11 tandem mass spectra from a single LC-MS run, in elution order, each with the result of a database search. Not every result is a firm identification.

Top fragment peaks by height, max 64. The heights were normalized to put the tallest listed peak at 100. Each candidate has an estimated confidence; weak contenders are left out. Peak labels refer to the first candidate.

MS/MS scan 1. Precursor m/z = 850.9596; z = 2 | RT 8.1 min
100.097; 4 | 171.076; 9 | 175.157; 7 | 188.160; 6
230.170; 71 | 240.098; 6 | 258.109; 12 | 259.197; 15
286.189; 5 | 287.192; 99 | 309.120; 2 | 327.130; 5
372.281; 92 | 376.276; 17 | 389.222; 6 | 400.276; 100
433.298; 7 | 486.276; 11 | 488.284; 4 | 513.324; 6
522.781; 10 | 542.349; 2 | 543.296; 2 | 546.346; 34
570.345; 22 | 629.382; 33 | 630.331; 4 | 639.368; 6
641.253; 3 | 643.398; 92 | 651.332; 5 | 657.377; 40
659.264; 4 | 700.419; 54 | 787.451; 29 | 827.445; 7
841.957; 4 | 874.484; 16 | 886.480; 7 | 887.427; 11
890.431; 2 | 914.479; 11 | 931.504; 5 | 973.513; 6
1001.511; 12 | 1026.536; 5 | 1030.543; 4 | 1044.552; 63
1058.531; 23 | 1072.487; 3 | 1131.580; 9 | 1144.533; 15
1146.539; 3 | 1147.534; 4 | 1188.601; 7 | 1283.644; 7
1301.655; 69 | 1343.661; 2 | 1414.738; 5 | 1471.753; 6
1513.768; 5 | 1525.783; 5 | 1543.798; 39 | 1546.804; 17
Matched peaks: y1 +K(tmt) (376.276); y5 (914.479); y9 (1301.655); y9++ (651.332); y10 +I (1414.738); b1 +(tmt)-G (287.192); b2 +I (400.276); b4 +TQ (629.382); b6 +SA (787.451); y9-H2O (1283.644); a1 (259.197); a2 (372.281); p-H2O++ (841.957); cleaved tag (230.170)
Candidate: (tmt)-GITQSALDYM(ox)K(tmt) (0.55); else (tmt)-GITQASLDYM(ox)K(tmt) (0.30)
The order of two neighbouring residues is in doubt.
Measured neutral mass: 1699.905 Da

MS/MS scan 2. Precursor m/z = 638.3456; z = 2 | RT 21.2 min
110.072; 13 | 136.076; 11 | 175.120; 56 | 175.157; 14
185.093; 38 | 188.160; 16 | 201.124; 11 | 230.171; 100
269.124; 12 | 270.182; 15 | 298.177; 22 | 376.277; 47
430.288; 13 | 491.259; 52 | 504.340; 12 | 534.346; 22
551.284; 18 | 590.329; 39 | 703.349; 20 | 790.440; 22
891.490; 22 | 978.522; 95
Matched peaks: y1 +R (175.120); y4 +STQ (491.259); y5 +V (590.329); y7 +TV (790.440); y8 +T (891.490); y9 +S (978.522); b2 +(ac)-AA (185.093); b3 +I (298.177); a3 (270.182); IS internal (201.124)
Candidate: (ac)-AAISTTVVSTQR (0.99)
Chemical formula: C53H94N16O20 | Theoretical neutral mass: 1274.6830 Da | Share of listed intensity explained: 56% | Protein: Plac8 onzin related protein 1 isoform X1 (ponzr1, A0AC58FZV1) | Measured neutral mass: 1274.677 Da | Stretches of unproven order: A1-A2, T6-V7, S9-Q11

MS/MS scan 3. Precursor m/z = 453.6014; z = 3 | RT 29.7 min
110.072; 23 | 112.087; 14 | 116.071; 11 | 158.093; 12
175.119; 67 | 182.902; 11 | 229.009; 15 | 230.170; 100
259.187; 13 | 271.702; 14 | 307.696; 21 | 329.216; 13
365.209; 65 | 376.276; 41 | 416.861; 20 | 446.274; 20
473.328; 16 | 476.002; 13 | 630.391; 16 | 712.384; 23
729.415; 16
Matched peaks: y1 +R (175.119); y4 +SAI (446.274); y6 +LA (630.391); b3++ +(tmt)-RLD (307.696); b4 +D (729.415); b4++ (365.209); y1-NH3 (158.093); b4-NH3 (712.384); imm R-NH3 (112.087); cleaved tag (230.170)
Candidate: (tmt)-RLDDLASAIR (0.90)
Chemical formula: C55[13C]4H104N17[15N]O18 | Theoretical neutral mass: 1357.7881 Da | Share of listed intensity explained: 65% | Protein: Cytochrome c oxidase subunit 5A, mitochondrial (cox5aa, Q4VBU7) | Measured neutral mass: 1357.782 Da | Stretches of unproven order: R1-D3, L5-A6, S7-I9

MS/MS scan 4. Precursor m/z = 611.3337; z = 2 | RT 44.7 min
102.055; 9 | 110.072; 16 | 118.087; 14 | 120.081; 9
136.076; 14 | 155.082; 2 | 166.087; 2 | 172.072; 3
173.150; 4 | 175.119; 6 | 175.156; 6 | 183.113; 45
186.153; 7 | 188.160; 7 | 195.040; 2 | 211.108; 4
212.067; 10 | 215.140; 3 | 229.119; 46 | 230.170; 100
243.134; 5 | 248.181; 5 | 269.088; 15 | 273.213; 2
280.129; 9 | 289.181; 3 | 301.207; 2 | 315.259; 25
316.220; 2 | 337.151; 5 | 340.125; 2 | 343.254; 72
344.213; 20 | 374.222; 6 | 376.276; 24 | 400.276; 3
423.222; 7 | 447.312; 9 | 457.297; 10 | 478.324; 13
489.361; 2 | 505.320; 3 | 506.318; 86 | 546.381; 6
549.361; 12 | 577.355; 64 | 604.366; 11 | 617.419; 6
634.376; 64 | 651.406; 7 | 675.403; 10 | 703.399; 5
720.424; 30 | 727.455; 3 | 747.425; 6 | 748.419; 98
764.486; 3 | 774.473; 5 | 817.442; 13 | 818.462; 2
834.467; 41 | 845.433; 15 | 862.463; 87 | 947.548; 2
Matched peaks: y1 +V (118.087); b1 +(tmt)-L (343.254); b2 +Y (506.318); b3 +A (577.355); b4 +G (634.376); b5 +N (748.419); b6 +N (862.463); y2-H2O (229.119); b6-NH3 (845.433); a1 (315.259); a2 (478.324); a3 (549.361); a5 (720.424); a6 (834.467); GN internal (172.072); IE-CO internal (215.140); IE internal (243.134); imm E (102.055); imm Y (136.076); cleaved tag (230.170)
Candidate: (tmt)-LYAGNNIEV (0.99)
Chemical formula: C52[13C]4H89N12[15N]O17 | Theoretical neutral mass: 1220.6604 Da | Share of listed intensity explained: 71% | Measured neutral mass: 1220.653 Da | Stretches of unproven order: I7-E8
Likely interfering peptide: (tmt)-NLFAVAK(tmt)/2 at m/z 610.89, with y1 (376.276); y2 (447.312); b2 (457.297); y3 (546.381); b3 (604.366); y4 (617.419); b4 (675.403); y5 (764.486); b5 (774.473)

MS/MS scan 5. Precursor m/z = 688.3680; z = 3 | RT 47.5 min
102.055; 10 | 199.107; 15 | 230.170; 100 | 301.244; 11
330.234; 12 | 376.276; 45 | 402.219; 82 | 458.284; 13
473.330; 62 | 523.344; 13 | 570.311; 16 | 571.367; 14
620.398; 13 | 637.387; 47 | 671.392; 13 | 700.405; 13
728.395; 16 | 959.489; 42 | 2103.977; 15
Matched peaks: y1 +K(tmt) (376.276); y2 +F (523.344); y4 +GG (637.387); b2 +(tmt)-VE (458.284); b3 +L (571.367); b4 +E (700.405); b7 +GSD (959.489); a1 (301.244); imm E (102.055); cleaved tag (230.170)
Candidate: (tmt)-VELEGSDIAGPEGGFK(tmt) (0.90)
Chemical formula: C86[13C]8H149N19[15N]2O30 | Theoretical neutral mass: 2062.0988 Da | Share of listed intensity explained: 56% | Protein: AHNAK nucleoprotein (ahnak, F1QZ50) | Measured neutral mass: 2062.082 Da | Stretches of unproven order: V1-E2, G5-D7, I8-E12

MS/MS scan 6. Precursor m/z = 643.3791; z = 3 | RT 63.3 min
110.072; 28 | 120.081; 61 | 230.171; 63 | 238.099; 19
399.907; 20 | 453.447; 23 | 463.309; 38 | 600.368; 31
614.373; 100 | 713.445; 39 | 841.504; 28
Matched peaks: y2 +SK(tmt) (463.309); y3 +H (600.368); b4 (614.373); b5 +V (713.445); b6 +Q (841.504); imm H (110.072); imm F (120.081); cleaved tag (230.171)
Candidate: (tmt)-SSPLVQFNLLHSK(tmt) (0.90)
Chemical formula: C83[13C]8H148N20[15N]2O23 | Theoretical neutral mass: 1927.1297 Da | Share of listed intensity explained: 86% | Protein: AP-2 complex subunit alpha (ap2a1, A0AB32TP30) | Measured neutral mass: 1927.115 Da | Stretches of unproven order: S1-L4, F7-L10, S12-K13

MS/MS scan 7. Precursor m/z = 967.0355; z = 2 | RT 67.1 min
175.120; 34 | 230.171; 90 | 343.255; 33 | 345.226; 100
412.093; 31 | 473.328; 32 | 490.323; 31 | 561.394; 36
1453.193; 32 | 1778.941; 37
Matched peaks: y1 +R (175.120); y3 +GL (345.226); b1 +(tmt)-L (343.255); b2 +F (490.323); a3 (561.394); cleaved tag (230.171)
Candidate: (tmt)-LFVGGLNVQTTNDGLR (0.90)
Chemical formula: C82[13C]4H142N23[15N]O26 | Theoretical neutral mass: 1932.0632 Da | Share of listed intensity explained: 71% | Protein: Heterogeneous nuclear ribonucleoprotein A0b isoform X1 (hnrnpa0b, A0AC58H5Q9) | Measured neutral mass: 1932.056 Da | Stretches of unproven order: V3-D13, G14-L15

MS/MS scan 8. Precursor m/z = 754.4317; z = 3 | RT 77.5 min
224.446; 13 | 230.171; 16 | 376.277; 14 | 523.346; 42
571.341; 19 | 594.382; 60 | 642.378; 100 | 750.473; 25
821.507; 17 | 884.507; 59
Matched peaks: y1 +K(tmt) (376.277); y2 +F (523.346); y3 +A (594.382); y5 +GV (750.473); y6 +A (821.507); b4 (571.341); b5 +A (642.378); b7 +LE (884.507); cleaved tag (230.171)
Candidate: (tmt)-VQGGALEESQLVAGVAFK(tmt) (0.90)
Chemical formula: C96[13C]8H171N23[15N]2O30 | Theoretical neutral mass: 2260.2833 Da | Share of listed intensity explained: 96% | Protein: T-complex protein 1 subunit eta (cct7, Q8JHG7) | Measured neutral mass: 2260.273 Da | Stretches of unproven order: V1-G4, L6-E7, E8-V12, G14-V15

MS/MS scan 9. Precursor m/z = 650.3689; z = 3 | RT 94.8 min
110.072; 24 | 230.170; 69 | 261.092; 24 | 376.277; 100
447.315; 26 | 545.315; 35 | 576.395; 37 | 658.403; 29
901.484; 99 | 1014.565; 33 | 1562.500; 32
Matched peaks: y1 +K(tmt) (376.277); y3 +TV (576.395); b3 +(tmt)-LSD (545.315); b4 +I (658.403); b7 +GEG (901.484); b8 +I (1014.565); ME internal (261.092); cleaved tag (230.170)
Candidate: (tmt)-LSDIGEGIMEVTVK(tmt) (0.90)
Chemical formula: C80[13C]8H151N17[15N]2O27S | Theoretical neutral mass: 1948.0957 Da | Share of listed intensity explained: 84% | Protein: Dihydrolipoamide acetyltransferase component of pyruvate dehydrogenase complex (dbt, Q5BKV3) | Measured neutral mass: 1948.085 Da | Stretches of unproven order: L1-D3, G5-G7, M9-V11, T12-V13

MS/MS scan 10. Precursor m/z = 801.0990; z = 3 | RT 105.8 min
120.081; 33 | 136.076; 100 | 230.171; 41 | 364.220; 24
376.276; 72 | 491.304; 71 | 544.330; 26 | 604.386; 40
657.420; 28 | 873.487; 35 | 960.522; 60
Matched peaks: y1 +K(tmt) (376.276); y2 +D (491.304); y3 +L (604.386); b4 (544.330); b5 +L (657.420); b7 +TD (873.487); b8 +S (960.522); imm F (120.081); imm Y (136.076); cleaved tag (230.171)
Candidate: (tmt)-LGGSLTDSYLDEGFLLDK(tmt) (0.90)
Chemical formula: C103[13C]8H175N21[15N]2O35 | Theoretical neutral mass: 2400.2830 Da | Share of listed intensity explained: 95% | Protein: T-complex protein 1 subunit beta (cct2, Q6PBW6) | Measured neutral mass: 2400.275 Da | Stretches of unproven order: L1-S4, T6-D7, Y9-L15

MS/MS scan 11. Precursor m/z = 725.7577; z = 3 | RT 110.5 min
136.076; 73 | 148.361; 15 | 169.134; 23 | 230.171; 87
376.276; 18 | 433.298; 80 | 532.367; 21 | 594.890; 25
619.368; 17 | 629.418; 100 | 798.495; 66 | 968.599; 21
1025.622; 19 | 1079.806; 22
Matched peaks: y1 +K(tmt) (376.276); y2 +G (433.298); y3 +V (532.367); y4 +P (629.418); b6 (798.495); b8 +LG (968.599); b9 +G (1025.622); imm Y (136.076); cleaved tag (230.171)
Candidate: (tmt)-ILGLGDLGGYGMGIPVGK(tmt) (0.90)
Chemical formula: C94[13C]8H169N21[15N]2O26S | Theoretical neutral mass: 2174.2539 Da | Share of listed intensity explained: 82% | Protein: Malic enzyme (me3, A4QPA0) | Measured neutral mass: 2174.251 Da | Stretches of unproven order: I1-D6, L7-G8, Y10-I14

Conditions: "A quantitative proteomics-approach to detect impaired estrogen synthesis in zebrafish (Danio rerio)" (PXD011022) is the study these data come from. Biological source: Danio rerio. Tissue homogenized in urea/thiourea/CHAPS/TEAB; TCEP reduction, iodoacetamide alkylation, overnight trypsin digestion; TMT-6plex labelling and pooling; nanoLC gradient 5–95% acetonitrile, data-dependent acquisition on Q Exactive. Digestion: trypsin. Instrument of acquisition: Q Exactive.